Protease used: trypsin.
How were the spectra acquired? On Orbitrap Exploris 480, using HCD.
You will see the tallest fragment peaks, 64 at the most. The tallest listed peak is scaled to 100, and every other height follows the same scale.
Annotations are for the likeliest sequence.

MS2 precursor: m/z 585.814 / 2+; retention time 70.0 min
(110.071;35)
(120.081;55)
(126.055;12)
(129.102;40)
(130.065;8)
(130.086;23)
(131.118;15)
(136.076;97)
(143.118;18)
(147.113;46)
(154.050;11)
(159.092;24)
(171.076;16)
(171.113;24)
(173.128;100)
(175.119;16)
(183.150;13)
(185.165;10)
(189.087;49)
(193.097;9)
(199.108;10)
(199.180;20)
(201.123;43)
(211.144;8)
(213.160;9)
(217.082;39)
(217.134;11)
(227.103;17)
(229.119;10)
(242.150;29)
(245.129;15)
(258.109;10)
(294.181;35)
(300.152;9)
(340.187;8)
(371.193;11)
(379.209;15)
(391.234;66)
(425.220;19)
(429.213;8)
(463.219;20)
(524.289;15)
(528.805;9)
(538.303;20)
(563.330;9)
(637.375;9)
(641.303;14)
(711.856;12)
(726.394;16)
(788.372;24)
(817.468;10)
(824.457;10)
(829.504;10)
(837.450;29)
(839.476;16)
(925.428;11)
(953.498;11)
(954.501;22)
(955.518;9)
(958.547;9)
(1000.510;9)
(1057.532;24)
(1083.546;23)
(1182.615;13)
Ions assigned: 147.113 -> y1 +K; 294.181 -> y2 +F; 391.234 -> y3 +P; 538.303 -> y4 +F; 837.450 -> y7 +GEL; 1000.510 -> y8 +Y; 1057.532 -> y9 +G; 171.113 -> b2 +LG; 129.102 -> y1-H2O; 130.086 -> y1-NH3; 143.118 -> a2; 463.219 -> internal-YGEL; 120.081 -> imm. F; 136.076 -> imm. Y
Candidate: LGYGELFPFK
Conf.: 0.99
Matched intensity: 37% | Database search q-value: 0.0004